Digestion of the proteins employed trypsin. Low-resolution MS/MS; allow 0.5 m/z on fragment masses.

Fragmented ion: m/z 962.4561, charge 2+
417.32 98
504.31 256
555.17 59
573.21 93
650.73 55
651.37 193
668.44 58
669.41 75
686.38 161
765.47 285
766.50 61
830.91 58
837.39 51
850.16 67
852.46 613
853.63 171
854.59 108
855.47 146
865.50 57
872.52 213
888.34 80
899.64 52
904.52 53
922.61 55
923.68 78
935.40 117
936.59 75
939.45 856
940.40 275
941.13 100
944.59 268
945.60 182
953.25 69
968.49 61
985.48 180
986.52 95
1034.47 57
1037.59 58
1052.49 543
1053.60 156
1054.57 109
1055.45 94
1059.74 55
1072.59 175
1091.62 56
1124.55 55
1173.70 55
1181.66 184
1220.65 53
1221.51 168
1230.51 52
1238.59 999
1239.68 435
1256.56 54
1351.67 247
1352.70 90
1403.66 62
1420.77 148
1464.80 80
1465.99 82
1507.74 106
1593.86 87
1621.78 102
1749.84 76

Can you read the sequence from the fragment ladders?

At charge 2+, a precursor m/z of 962.4561 gives a neutral mass of 1922.898 Da.

y ions read from the C-terminal end; the starting point is water plus a proton (19.018):
y 417.32: +398.30 = residues not identified by this step
y 504.31: +86.99 = S
y 651.37: +147.06 = F
y 765.47: +114.10 = N
y 852.46: +86.99 = S
y 939.45: +86.99 = S
y 1052.49: +113.04 = L/I
y 1181.66: +129.17 = E
y 1238.59: +56.93 = G
y 1351.67: +113.08 = L/I
y 1464.80: +113.13 = L/I
y 1593.86: +129.06 = E
Remainder from the last y ion to MH+: 330.04 = residues not identified by this step

b-ion ladder, read starting at the N-terminus, from a single proton (1.007):
b 573.21: +572.20 = residues not identified by this step
b 686.38: +113.17 = L/I
b 872.52: +186.14 = a gap that may be W, or A + D, or E + G, or S + V (this step gives no order)
b 985.48: +112.96 = L/I
b 1072.59: +87.11 = S
b 1420.77: +348.18 = residues not identified by this step
b 1507.74: +86.97 = S
b 1621.78: +114.04 = N
b 1749.84: +128.06 = K/Q
Remaining mass between the last b ion and MH+ - H2O: 156.05 = R

These steps get as far as [330.04]ELLGELSSNFSN(K/Q)R, leaving the gaps open. Each L may be isoleucine.

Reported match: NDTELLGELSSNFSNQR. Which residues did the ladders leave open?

330.04: NDT, 330.118 by calculation
The whole peptide comes to 1922.897 Da, against 1922.898 measured.

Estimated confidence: firm, 99%
Fragment assignments: 417.32 = y3; 504.31 = y4; 555.17 = b5-H2O; 573.21 = b5; 651.37 = y5; 668.44 = b6-H2O; 669.41 = b6-NH3; 686.38 = b6; 765.47 = y6; 766.50 = y6+i; 852.46 = y7; 853.63 = y7+i; 855.47 = b8-NH3; 872.52 = b8; 939.45 = y8; 940.40 = y8+i; 968.49 = b9-NH3; 985.48 = b9; 986.52 = b9+i; 1034.47 = y9-H2O; 1052.49 = y9; 1053.60 = y9+i; 1072.59 = b10; 1181.66 = y10; 1220.65 = y11-H2O; 1221.51 = y11-NH3; 1238.59 = y11; 1239.68 = y11+i; 1256.56 = b12-NH3; 1351.67 = y12; 1352.70 = y12+i; 1403.66 = b13-NH3; 1420.77 = b13; 1464.80 = y13; 1465.99 = y13+i; 1507.74 = b14; 1593.86 = y14; 1621.78 = b15; 1749.84 = b16